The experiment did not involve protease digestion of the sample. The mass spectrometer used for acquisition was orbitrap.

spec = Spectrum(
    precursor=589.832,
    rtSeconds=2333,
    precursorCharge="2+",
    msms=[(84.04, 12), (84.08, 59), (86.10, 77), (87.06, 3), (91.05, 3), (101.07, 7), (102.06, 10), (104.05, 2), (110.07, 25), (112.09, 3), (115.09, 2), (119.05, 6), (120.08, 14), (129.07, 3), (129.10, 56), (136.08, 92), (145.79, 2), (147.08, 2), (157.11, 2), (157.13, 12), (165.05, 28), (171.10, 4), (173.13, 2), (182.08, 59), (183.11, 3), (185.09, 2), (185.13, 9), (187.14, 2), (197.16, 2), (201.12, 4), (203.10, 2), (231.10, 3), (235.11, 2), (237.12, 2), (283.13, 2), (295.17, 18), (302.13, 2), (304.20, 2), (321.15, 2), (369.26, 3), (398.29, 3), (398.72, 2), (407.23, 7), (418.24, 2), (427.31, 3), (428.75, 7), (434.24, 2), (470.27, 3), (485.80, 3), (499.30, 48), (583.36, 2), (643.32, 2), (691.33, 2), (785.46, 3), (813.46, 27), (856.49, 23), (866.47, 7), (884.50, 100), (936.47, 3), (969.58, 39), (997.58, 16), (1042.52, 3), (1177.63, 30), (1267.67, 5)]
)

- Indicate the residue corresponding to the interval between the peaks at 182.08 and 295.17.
  The match is leucine or isoleucine (L/I): gap 113.09, residue mass 113.08.

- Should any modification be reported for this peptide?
  None to report.

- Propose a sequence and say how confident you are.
  1. KLRGQTEALY, 98%

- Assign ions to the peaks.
  E-H2O immonium at 84.04, K-NH3 immonium at 84.08, L/I immonium at 86.10, Q immonium at 101.07, E immonium at 102.06, R-NH3 immonium at 112.09, Y immonium at 136.08, internal AL-CO at 157.13, y1+ at 182.08, internal AL at 185.13, internal TE-CO at 203.10, internal TE at 231.10, y2+ at 295.17, internal TEA at 302.13, b3+ at 398.29, b7-NH3++ at 398.72, b7++ at 407.23, b8-NH3++ at 434.24, b9++ at 499.30, b5+ at 583.36, b7+ at 813.46, b8-H2O+ at 866.47, b8+ at 884.50, b9+ at 997.58

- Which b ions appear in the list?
  b3, b5, b7, b8 and b9.

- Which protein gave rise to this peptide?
  BBSome complex member BBS5 (BBS5, Q8N3I7), residues 87 to 96.

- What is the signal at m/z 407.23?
  The peak at m/z 407.23 belongs to b7++, i.e. the first 7 residues (KLRGQTE), charge 2+.